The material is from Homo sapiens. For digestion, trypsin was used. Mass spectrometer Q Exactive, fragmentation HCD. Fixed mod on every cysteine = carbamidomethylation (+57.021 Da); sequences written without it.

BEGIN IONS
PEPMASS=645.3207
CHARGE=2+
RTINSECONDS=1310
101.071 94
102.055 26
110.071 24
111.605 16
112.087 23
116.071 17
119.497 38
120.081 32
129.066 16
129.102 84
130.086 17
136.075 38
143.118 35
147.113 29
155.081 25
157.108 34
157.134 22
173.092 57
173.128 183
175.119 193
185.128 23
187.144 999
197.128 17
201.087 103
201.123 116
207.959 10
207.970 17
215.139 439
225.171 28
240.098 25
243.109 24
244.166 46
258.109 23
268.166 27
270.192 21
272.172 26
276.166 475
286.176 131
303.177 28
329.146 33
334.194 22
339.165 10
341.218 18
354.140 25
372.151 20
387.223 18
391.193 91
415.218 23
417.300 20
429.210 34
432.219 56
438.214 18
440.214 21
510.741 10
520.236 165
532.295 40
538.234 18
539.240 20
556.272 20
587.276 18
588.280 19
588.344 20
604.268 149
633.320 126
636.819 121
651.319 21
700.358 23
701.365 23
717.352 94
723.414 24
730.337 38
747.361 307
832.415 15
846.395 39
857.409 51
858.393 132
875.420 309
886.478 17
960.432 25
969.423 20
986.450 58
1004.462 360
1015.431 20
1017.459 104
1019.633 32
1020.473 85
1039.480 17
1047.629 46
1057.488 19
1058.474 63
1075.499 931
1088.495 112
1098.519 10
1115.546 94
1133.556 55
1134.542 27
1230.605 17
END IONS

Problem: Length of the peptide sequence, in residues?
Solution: Its length is 11 residues.

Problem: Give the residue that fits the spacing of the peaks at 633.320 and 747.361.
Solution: The interval measures 114.041 and matches asparagine (N), residue mass 114.043.

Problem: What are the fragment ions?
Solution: 175.119 = y1 +R | 276.166 = y2 +T | 391.193 = y3 +D | 520.236 = y4 +E | 633.320 = y5 +L | 747.361 = y6 +N | 875.420 = y7 +Q | 438.214 = y7^2 | 1004.462 = y8 +E | 1075.499 = y9 +A | 215.139 = b2 +TL | 286.176 = b3 +A | 415.218 = b4 +E | 157.108 = y1-18 | 730.337 = y6-17 | 857.409 = y7-18 | 858.393 = y7-17 | 429.210 = y7-18^2 | 986.450 = y8-18 | 1057.488 = y9-18 | 1058.474 = y9-17 | 197.128 = b2-18 | 268.166 = b3-18 | 187.144 = a2 | 387.223 = a4 | 157.134 = internal-LA-28 | 173.092 = internal-AE-28 | 185.128 = internal-LA | 201.087 = internal-AE | 240.098 = internal-EQ-18 | 243.109 = internal-QN | 258.109 = internal-EQ | 329.146 = internal-AEQ | 354.140 = internal-EQN-18 | 372.151 = internal-EQN | 101.071 = imm. Q | 102.055 = imm. E | 112.087 = imm. R-17

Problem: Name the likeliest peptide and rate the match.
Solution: TLAEQNLEDTR - high
Likely also present: RLPENLYNDR, charge 2, m/z 645.33; its peaks: 270.192 = b2 | 723.414 = b6 | 886.478 = b7 | 1020.473 = y8 | 1115.546 = b9 | 1133.556 = y9